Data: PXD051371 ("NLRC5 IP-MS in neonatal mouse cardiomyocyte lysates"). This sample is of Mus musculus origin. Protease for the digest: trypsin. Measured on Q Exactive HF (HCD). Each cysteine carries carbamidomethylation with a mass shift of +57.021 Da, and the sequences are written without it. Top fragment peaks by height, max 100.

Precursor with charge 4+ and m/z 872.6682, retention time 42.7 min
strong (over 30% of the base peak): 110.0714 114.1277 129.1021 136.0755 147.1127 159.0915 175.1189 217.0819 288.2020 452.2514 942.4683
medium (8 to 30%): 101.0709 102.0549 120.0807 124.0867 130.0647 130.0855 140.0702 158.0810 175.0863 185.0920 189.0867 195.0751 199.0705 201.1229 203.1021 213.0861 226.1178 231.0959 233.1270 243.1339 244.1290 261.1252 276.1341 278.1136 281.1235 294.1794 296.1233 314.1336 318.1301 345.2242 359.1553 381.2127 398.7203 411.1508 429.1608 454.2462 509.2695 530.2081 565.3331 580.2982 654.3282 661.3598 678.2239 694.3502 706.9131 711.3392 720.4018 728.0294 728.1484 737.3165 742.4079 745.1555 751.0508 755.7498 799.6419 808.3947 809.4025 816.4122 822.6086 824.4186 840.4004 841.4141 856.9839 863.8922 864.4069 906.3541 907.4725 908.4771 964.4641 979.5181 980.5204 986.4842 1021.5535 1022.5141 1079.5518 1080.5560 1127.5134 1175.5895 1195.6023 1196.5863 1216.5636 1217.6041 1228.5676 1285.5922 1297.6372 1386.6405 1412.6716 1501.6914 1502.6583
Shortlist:
- YPIE[+14.0157]HGIITNWDDM[+15.9949]EKIWHHTFYNELR - doubtful
- YPIE[+14.0157]HGIITNWDDMEKIW[+15.9949]HHTFYNELR - doubtful
- YPIE[+14.0157]HGIITNW[+15.9949]DDMEKIWHHTFYNELR - doubtful
These differ only in where the modification sits.
Neutral mass: 3486.644 Da
What each peak is under the best match:
110.0714 → H immonium
136.0755 → Y immonium
159.0915 → W immonium
175.1189 → y1
288.2020 → y2
942.4683 → y7
120.0807 → F immonium
841.4141 → y6
694.3502 → y5
711.3392 → b6
1216.5636 → y9
824.4186 → b7
1127.5134 → b18-18^2
233.1270 → a2
102.0549 → E immonium
661.3598 → int(PIE[+14.0157]HGI)
654.3282 → b5
261.1252 → b2